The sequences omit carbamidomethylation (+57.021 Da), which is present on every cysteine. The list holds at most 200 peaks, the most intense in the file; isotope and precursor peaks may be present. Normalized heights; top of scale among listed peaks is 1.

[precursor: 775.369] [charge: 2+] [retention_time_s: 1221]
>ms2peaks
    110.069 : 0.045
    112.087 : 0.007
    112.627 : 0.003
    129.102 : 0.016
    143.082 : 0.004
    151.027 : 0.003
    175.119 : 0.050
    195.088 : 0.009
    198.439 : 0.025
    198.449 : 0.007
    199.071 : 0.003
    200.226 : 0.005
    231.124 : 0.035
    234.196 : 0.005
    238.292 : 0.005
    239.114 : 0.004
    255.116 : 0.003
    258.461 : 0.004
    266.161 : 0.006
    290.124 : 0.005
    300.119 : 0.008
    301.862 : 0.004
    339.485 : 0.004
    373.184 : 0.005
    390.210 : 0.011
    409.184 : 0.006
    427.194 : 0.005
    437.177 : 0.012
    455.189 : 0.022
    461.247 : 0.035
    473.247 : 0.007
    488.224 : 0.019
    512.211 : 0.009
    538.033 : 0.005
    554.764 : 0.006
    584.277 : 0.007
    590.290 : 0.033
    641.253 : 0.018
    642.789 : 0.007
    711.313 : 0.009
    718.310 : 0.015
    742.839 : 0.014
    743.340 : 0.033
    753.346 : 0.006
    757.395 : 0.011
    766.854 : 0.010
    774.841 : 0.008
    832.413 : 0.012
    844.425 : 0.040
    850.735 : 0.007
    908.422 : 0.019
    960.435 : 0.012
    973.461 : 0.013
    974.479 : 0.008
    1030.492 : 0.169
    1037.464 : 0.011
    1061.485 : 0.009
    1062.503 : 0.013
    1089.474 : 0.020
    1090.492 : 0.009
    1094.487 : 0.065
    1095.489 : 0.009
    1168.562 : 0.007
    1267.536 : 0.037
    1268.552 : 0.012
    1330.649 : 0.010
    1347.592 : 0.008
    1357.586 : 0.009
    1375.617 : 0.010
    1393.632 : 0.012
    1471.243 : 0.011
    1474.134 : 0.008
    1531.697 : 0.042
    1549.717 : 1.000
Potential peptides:
1. KHAETELEEAQSR, carrying a sodium ion in place of a proton (+21.982 Da) at an undetermined site - fairly high
Precursor neutral mass: 1548.723 Da
Matched peaks: y1 (175.12), y3 (390.21), y4 (461.25), y5 (590.29), y7 (832.41), y9 (1062.50), y11(2+) (642.79), y12(2+) (711.31), b2 (266.16), b4 (488.22), b6 (718.31), b8 (960.44), b9 (1089.47), b12 (1375.62), y3-NH3 (373.18), y11-NH3 (1267.54), b12-H2O (1357.59), a9 (1061.49), precursor-NH3(2+) (766.85), precursor (1549.72), Imm-H (110.07), Imm-R-NH3 (112.09)

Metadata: Source organism: Schistosoma mansoni. Sample conditions: material: esophageal fragment; time: adult, 45 days after mouse infection. Proteins were proteolysed with trypsin.